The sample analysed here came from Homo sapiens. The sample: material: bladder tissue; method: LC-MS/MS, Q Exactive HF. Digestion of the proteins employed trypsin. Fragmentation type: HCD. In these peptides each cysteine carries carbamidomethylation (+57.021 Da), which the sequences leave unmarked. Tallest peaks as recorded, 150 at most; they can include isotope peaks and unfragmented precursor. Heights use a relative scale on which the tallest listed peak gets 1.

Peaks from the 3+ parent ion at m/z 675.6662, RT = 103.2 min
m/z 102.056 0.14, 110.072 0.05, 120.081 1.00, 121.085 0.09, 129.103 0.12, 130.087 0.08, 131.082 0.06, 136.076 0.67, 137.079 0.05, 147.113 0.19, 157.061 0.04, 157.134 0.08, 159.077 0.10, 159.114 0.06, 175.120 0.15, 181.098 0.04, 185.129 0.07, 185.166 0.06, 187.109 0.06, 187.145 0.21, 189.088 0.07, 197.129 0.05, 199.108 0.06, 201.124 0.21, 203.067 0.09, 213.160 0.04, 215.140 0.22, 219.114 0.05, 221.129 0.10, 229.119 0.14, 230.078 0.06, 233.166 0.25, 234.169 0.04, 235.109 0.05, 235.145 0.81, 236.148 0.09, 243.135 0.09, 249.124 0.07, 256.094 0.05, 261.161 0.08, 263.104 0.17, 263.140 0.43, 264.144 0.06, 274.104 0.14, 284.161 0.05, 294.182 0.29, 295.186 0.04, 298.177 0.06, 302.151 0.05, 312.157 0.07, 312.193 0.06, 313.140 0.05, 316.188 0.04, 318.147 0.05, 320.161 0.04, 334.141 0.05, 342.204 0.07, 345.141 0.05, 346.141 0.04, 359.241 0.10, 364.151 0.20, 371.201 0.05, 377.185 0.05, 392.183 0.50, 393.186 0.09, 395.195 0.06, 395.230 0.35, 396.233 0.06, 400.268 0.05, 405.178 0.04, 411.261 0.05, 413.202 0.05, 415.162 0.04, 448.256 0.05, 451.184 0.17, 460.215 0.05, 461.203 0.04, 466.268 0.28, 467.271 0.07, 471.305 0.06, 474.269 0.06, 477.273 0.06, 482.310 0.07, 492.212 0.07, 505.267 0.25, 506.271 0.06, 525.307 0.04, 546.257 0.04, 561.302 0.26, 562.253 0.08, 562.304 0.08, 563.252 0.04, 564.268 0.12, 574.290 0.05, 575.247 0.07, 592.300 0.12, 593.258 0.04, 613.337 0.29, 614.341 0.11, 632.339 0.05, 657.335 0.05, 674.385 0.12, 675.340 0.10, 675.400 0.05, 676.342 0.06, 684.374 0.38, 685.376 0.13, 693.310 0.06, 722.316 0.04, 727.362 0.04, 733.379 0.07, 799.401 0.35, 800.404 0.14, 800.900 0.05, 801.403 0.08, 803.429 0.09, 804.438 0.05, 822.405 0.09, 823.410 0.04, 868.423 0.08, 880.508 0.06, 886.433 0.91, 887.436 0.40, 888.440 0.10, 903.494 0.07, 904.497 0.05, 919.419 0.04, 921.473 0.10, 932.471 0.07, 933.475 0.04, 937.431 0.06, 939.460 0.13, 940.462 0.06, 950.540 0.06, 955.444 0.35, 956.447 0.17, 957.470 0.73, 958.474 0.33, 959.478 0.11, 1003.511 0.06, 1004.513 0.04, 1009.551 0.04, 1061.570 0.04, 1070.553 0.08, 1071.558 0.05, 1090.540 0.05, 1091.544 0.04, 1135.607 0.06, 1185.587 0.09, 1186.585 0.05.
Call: YVELSTFDIASDAFATFK
Certainty: very strong
Also possible: none
Mods: none
Mass error: -0.5 ppm
From protein: Calcium-binding protein 39-like (CAB39L, Q9H9S4)
Organism: Homo sapiens
Measured neutral mass: 2023.977 Da
Peaks accounted for: 120.081 = immonium F, 886.433 = y8, 235.145 = a2, 957.470 = y9, 136.076 = immonium Y, 392.183 = b3, 263.140 = b2, 887.436 = y8 isotope, 684.374 = y6, 955.444 = b8, 799.401 = y7, 395.230 = y3, 958.474 = y9 isotope, 613.337 = y5, 294.182 = y2, 466.268 = y4, 505.267 = b4, 215.140 = internal EL-CO, 201.124 = internal LS, 364.151 = internal TFD, 147.113 = y1, 263.104 = internal FD, 956.447 = b8 isotope, 451.184 = internal STFD, 229.119 = internal VE, 800.404 = y7 isotope, 102.056 = immonium E, 274.104 = internal ASD, 939.460 = y9-H2O, 685.376 = y6 isotope, 129.103 = y1-H2O, 592.300 = b5, 614.341 = y5 isotope, 959.478 = y9 2nd isotope, 159.077 = internal AS, 888.440 = y8 2nd isotope, 221.129 = internal TF-CO, 203.067 = internal SD, 393.186 = b3 isotope, 1185.587 = y11, 236.148 = a2 isotope, 243.135 = internal EL, 822.405 = b7-H2O, 121.085 = immonium F isotope, 868.423 = y8-H2O, 157.134 = internal IA-CO, 130.087 = y1-NH3, 1070.553 = y10, 801.403 = y7 2nd isotope, 189.088 = internal ST, 185.129 = internal IA, 249.124 = internal TF, 342.204 = internal VEL, 467.271 = y4 isotope, 506.271 = b4 isotope, 937.431 = b8-H2O, 477.273 = a4, 264.144 = b2 isotope, 396.233 = y3 isotope, 131.082 = internal AS-CO, 940.462 = y9-H2O isotope, 1071.558 = y10 isotope, 1186.585 = y11 isotope, 256.094 = internal ASD-H2O, 235.109 = internal FD-CO, 574.290 = b5-H2O, 334.141 = internal DAF, 302.151 = internal FAT-H2O, 345.141 = internal ASDA, 137.079 = immonium Y isotope, 219.114 = internal AF, 448.256 = y4-H2O, 320.161 = internal FAT, 823.410 = b7-H2O isotope, 295.186 = y2 isotope, 346.141 = internal TFD-H2O, 405.178 = internal DAFA